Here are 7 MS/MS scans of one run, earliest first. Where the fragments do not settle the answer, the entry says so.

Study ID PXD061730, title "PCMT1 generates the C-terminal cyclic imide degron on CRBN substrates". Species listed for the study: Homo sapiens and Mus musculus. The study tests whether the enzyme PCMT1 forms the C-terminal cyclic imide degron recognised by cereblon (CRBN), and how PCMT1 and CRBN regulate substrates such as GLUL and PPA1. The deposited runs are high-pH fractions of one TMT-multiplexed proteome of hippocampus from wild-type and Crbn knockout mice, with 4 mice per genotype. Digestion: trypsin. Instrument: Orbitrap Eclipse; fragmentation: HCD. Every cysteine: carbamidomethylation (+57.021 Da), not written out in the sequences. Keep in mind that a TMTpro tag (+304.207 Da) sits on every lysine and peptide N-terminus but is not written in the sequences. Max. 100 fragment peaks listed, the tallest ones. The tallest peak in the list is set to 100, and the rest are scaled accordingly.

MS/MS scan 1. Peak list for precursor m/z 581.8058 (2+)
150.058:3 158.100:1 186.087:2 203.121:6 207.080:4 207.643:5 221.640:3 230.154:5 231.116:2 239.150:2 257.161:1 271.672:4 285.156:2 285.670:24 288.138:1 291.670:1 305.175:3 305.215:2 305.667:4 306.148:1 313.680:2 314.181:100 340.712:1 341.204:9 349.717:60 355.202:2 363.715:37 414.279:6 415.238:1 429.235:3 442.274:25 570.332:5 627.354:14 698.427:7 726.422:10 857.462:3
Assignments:
- 150.058: y1 +M
- 207.080: y2 +G
- 306.148: y3 +V
- 442.274: b1 +H
- 570.332: b2 +Q
- 627.354: b3 +G
- 726.422: b4 +V
- 363.715: b4^2+
- 857.462: b5 +M
- 429.235: b5^2+
- 288.138: y3-H2O
- 355.202: b4-NH3^2+
- 414.279: a1
- 698.427: a4
- 285.156: internal-QGV
- 305.215: whole tag
Candidates, best first:
* HQGVMVGM - 0.99
Modifications: only the fixed ones | Cleavages seen: 7 of 7 | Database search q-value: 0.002 | Neutral mass: 1161.597 Da | Residues whose order the peaks leave open: none

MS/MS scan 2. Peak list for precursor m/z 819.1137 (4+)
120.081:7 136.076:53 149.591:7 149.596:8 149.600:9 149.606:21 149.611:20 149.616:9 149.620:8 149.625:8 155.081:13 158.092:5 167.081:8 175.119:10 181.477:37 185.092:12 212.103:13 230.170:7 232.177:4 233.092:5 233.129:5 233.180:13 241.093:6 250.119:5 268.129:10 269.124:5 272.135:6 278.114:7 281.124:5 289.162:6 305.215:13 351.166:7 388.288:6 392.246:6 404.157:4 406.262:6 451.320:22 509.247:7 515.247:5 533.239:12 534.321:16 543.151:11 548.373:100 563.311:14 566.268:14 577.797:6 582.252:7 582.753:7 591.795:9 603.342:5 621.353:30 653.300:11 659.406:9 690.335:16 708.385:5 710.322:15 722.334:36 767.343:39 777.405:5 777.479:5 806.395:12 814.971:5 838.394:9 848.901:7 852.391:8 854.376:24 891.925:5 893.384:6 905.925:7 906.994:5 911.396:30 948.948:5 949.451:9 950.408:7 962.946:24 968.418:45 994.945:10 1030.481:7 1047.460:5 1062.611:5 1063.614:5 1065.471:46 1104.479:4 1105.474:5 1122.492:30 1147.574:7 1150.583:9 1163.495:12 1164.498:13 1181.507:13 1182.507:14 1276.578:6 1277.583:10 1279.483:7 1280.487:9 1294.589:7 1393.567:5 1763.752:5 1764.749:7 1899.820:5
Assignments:
- 175.119: y1 +R
- 289.162: y3 +GG
- 509.247: y5 +GY
- 566.268: y6 +G
- 653.300: y7 +S
- 710.322: y8 +G
- 767.343: y9 +G
- 854.376: y10 +S
- 911.396: y11 +G
- 968.418: y12 +G
- 1065.471: y13 +P
- 533.239: y13^2+
- 1122.492: y14 +G
- 392.246: b1 +S
- 563.311: b3 +GN
- 591.795: b9^2+
- 722.334: b12^2+ +M(ox)GG
- 852.391: b14^2+ +PY
- 994.945: b18^2+
- 158.092: y1-NH3
- 272.135: y3-NH3
- 893.384: y11-H2O
- 950.408: y12-H2O
- 1047.460: y13-H2O
- 1104.479: y14-H2O
- 1105.474: y14-NH3
- 212.103: internal-GGP
- 269.124: internal-GPGG
- 278.114: internal-YGG
- 120.081: imm. F
- 136.076: imm. Y
- 305.215: whole tag
Candidates, best first:
* SGNFGGSRN(deam)M(ox)GGPYGGGNYGPGGSGGSGGYGGR - 0.90
Modifications: deamidation on N9 and oxidation on M10 | Cleavages seen: 18 of 32 | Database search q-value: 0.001 | Neutral mass: 3272.426 Da | Residues whose order the peaks leave open: G2-N3, F4-N9, M10-G12, P13-Y14, G15-N18, G29-Y30

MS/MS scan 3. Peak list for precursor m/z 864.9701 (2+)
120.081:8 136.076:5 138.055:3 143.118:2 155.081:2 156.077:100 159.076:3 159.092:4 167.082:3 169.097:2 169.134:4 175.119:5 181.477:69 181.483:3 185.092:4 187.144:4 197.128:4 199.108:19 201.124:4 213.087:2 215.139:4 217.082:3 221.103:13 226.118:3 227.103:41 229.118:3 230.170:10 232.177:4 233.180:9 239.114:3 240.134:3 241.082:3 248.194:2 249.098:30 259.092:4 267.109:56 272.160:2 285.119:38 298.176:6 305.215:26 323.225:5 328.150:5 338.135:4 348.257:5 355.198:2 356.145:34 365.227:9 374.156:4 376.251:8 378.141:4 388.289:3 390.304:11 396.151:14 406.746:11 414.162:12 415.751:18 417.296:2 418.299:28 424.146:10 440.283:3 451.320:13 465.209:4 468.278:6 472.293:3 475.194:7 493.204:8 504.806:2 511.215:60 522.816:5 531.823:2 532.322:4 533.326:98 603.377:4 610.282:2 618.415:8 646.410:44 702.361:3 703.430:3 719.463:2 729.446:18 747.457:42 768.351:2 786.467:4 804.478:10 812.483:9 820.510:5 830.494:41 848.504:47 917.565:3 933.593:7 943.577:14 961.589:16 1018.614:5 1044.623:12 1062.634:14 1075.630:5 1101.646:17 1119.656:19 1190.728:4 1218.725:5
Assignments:
- 156.077: y1 +H
- 285.119: y2 +E
- 414.162: y3 +E
- 511.215: y4 +P
- 610.282: y5 +V
- 768.351: y7 +TG
- 418.299: b1 +L
- 533.326: b2 +D
- 646.410: b3 +I
- 747.457: b4 +T
- 848.504: b5 +T
- 961.589: b6 +L
- 1062.634: b7 +T
- 1119.656: b8 +G
- 1218.725: b9 +V
- 267.109: y2-H2O
- 396.151: y3-H2O
- 493.204: y4-H2O
- 729.446: b4-H2O
- 830.494: b5-H2O
- 943.577: b6-H2O
- 1044.623: b7-H2O
- 1101.646: b8-H2O
- 390.304: a1
- 618.415: a3
- 719.463: a4
- 820.510: a5
- 933.593: a6
- 1190.728: a9
- 159.076: internal-TG
- 169.134: internal-VP-CO
- 187.144: internal-IT-CO
- 197.128: internal-VP
- 199.108: internal-PE-CO
- 201.124: internal-DI-CO
- 215.139: internal-IT
- 227.103: internal-PE
- 229.118: internal-DI
- 241.082: internal-EE-H2O
- 259.092: internal-EE
- 272.160: internal-LTG
- 338.135: internal-PEE-H2O
- 355.198: internal-TGVP
- 356.145: internal-PEE
- 305.215: whole tag
Candidates, best first:
* LDITTLTGVPEEH - 0.99
Modifications: only the fixed ones | Cleavages seen: 12 of 12 | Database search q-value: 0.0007 | Neutral mass: 1727.926 Da | Residues whose order the peaks leave open: none

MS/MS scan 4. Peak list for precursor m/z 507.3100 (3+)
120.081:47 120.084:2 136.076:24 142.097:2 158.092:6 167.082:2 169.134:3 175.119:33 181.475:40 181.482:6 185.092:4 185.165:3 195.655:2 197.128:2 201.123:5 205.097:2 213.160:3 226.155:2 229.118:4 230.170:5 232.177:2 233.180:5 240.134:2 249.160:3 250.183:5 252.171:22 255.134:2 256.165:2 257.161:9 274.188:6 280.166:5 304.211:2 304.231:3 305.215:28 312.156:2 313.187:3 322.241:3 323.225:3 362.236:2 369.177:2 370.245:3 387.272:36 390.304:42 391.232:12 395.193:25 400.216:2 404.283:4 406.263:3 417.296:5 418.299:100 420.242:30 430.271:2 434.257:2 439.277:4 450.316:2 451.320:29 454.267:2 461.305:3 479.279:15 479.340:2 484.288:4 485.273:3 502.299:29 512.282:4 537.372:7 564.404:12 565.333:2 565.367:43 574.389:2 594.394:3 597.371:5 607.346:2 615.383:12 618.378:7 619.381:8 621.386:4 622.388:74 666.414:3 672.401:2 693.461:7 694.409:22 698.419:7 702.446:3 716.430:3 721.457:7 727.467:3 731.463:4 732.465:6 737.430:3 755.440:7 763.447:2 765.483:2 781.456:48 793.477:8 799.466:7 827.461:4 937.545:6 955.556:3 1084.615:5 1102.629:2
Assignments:
- 175.119: y1 +R
- 274.188: y2 +V
- 387.272: y3 +I
- 502.299: y4 +D
- 615.383: y5 +L
- 716.430: y6 +T
- 799.466: y7 +T(-h2o)
- 955.556: y9 +GV
- 1102.629: y10 +F
- 418.299: b1 +I
- 565.367: b2 +F
- 622.388: b3 +G
- 721.457: b4 +V
- 158.092: y1-NH3
- 257.161: y2-NH3
- 370.245: y3-NH3
- 484.288: y4-H2O
- 485.273: y4-NH3
- 597.371: y5-H2O
- 698.419: y6-H2O
- 781.456: y7-H2O
- 391.232: y7-H2O^2+
- 937.545: y9-H2O
- 1084.615: y10-H2O
- 390.304: a1
- 537.372: a2
- 594.394: a3
- 693.461: a4
- 167.082: internal-T(-h2o)T-H2O
- 185.092: internal-T(-h2o)T
- 185.165: internal-IV-CO
- 201.123: internal-LD-CO
- 205.097: internal-FG
- 213.160: internal-IV
- 229.118: internal-LD
- 240.134: internal-GVT(-h2o)
- 120.081: imm. F
- 305.215: whole tag
Candidates, best first:
* IFGVT(-h2o)TLDIVR - 0.70
* IFGVTT(-h2o)LDIVR - 0.20
The doubt is over which residue is modified.
Neutral mass: 1518.908 Da

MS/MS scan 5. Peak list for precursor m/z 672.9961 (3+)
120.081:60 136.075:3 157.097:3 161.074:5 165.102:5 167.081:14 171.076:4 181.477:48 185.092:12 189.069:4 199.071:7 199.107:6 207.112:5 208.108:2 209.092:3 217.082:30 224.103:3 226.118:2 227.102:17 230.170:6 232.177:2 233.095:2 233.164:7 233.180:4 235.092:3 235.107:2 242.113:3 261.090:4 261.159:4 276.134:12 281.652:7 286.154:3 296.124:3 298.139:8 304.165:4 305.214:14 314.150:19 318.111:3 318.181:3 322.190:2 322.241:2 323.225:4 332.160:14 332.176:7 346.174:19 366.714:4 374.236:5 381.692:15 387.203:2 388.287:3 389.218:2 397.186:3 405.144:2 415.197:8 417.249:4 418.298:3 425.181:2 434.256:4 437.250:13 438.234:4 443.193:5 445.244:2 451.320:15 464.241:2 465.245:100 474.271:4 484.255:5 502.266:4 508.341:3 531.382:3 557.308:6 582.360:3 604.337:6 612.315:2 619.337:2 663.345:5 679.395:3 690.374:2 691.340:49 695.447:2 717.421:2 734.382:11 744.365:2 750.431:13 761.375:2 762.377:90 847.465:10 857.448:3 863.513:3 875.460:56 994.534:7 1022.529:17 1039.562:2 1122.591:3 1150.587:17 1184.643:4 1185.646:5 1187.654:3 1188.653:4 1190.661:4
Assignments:
- 235.092: y2 +ES
- 465.245: b1 +C
- 691.340: b3 +PE
- 762.377: b4 +A
- 875.460: b5 +L
- 1022.529: b6 +F
- 1150.587: b7 +Q
- 217.082: y2-H2O
- 405.144: y4-H2O
- 744.365: b4-H2O
- 857.448: b5-H2O
- 437.250: a1
- 663.345: a3
- 734.382: a4
- 847.465: a5
- 994.534: a6
- 1122.591: a7
- 157.097: internal-PS-CO
- 161.074: internal-GM-CO
- 167.081: internal-PS-H2O
- 185.092: internal-PS
- 189.069: internal-GM
- 199.107: internal-PE-CO
- 207.112: internal-SF-CO
- 209.092: internal-PE-H2O
- 226.118: internal-QP
- 227.102: internal-PE
- 233.095: internal-ME-CO
- 233.164: internal-LF-CO
- 235.107: internal-SF
- 261.090: internal-ME
- 261.159: internal-LF
- 276.134: internal-FQ
- 298.139: internal-PEA
- 314.150: internal-PSF-H2O
- 318.111: internal-GME
- 318.181: internal-FLG
- 332.160: internal-PSF
- 389.218: internal-LFQ
- 445.244: internal-PSFL
- 502.266: internal-PSFLG
- 120.081: imm. F
- 305.214: whole tag
Candidates, best first:
* CPEALFQPSFLGMES - 0.99
Modifications: only the fixed ones | Cleavages seen: 7 of 14 | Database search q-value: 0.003 | Neutral mass: 2015.966 Da | Residues whose order the peaks leave open: P2-E3, P8-M13, E14-S15

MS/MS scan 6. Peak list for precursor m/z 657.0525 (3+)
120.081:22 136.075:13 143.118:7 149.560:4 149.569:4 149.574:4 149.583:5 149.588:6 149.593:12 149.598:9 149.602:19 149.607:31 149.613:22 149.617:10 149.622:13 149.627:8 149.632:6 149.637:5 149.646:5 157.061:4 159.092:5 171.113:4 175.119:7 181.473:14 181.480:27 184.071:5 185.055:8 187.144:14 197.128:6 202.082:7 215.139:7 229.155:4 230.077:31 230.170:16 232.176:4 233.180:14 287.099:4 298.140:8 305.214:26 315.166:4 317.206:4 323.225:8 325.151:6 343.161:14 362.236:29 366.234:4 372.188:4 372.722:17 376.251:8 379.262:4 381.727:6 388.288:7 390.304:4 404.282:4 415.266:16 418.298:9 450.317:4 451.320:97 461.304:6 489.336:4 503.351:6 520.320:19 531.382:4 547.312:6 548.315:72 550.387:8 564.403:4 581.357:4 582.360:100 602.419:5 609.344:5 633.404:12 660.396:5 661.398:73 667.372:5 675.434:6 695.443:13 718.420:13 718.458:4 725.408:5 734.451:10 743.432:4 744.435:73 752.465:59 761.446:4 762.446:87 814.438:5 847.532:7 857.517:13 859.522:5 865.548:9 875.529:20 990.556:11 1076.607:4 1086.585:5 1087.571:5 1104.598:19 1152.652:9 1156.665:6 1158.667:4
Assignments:
- 451.320: y1 +K
- 582.360: y2 +M
- 695.443: y3 +I
- 752.465: y4 +G
- 865.548: y5 +I
- 362.236: b1 +G
- 548.315: b2 +W
- 661.398: b3 +L
- 762.446: b4 +T
- 875.529: b5 +I
- 990.556: b6 +N(deam)
- 1104.598: b7 +N
- 734.451: y4-H2O
- 744.435: b4-H2O
- 857.517: b5-H2O
- 1086.585: b7-H2O
- 1087.571: b7-NH3
- 520.320: a2
- 633.404: a3
- 847.532: a5
- 1076.607: a7
- 143.118: internal-IG-CO
- 171.113: internal-IG
- 187.144: internal-LT-CO
- 197.128: internal-LT-H2O
- 202.082: internal-N(deam)N-CO
- 215.139: internal-LT
- 230.077: internal-N(deam)N
- 343.161: internal-IN(deam)N
- 159.092: imm. W
- 305.214: whole tag
Candidates, best first:
* GWLTIN(deam)NIGIMK - 0.95
* GWLTINN(deam)IGIMK - 0.05
The doubt is over which residue is modified.
Modifications: deamidation on N6 | Cleavages seen: 11 of 11 | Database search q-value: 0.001 | Neutral mass: 1968.136 Da | Residues whose order the peaks leave open: none

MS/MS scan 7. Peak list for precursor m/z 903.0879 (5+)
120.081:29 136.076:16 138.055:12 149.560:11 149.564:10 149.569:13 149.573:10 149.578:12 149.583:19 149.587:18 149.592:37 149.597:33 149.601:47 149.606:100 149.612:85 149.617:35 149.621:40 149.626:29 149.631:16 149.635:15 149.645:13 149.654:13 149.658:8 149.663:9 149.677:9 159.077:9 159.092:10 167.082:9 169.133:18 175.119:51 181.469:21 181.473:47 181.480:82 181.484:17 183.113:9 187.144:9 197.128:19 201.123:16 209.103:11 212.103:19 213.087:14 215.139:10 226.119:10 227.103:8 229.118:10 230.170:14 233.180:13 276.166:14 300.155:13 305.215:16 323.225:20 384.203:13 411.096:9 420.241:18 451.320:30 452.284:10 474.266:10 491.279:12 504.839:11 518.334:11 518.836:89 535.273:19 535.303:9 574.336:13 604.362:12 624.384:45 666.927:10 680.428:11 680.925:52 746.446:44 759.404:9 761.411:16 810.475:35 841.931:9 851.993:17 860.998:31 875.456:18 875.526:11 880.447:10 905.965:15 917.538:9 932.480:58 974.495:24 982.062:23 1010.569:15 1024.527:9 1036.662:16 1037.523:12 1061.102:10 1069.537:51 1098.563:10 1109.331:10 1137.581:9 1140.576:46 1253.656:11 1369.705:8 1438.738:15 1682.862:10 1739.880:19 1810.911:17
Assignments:
- 175.119: y1 +R
- 474.266: y4 +IAD
- 761.411: y7 +SSI
- 875.456: y8 +N
- 932.480: y9 +G
- 1069.537: y10 +H
- 535.273: y10^2+
- 1140.576: y11 +A
- 1253.656: y12 +I
- 1438.738: y14 +AN
- 1682.862: y16 +PF
- 841.931: y16^2+
- 1739.880: y17 +G
- 1810.911: y18 +A
- 905.965: y18^2+
- 974.495: y19^2+ +H
- 420.241: b1 +D
- 491.279: b2 +A
- 604.362: b3 +I
- 1036.662: b4 +K
- 518.836: b4^2+
- 624.384: b6^2+ +PN
- 680.925: b7^2+ +L
- 746.446: b8^2+ +M
- 810.475: b9^2+ +Q
- 860.998: b10^2+ +T
- 917.538: b11^2+ +L
- 982.062: b12^2+ +E
- 1010.569: b13^2+ +G
- 1061.102: b14^2+ +T
- 851.993: b10-H2O^2+
- 159.077: internal-GT
- 169.133: internal-PV-CO
- 183.113: internal-SI-H2O
- 187.144: internal-TL-CO
- 197.128: internal-PV
- 201.123: internal-SI
- 209.103: internal-HA
- 212.103: internal-PN
- 215.139: internal-TL
- 226.119: internal-AGP
- 300.155: internal-LEG
- 384.203: internal-FVH
- 120.081: imm. F
- 305.215: whole tag
Candidates, best first:
* DAIKPNLMQTLEGTPVFVHAGPFANIAHGNSSIIADR with an M+1 precursor - 0.99
Modifications: only the fixed ones | Cleavages seen: 26 of 36 | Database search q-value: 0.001 | Neutral mass: 4510.403 Da (M+1 peak) | Residues whose order the peaks leave open: P5-N6, P15-V18, P22-F23, A24-N25, S31-I33, I34-D36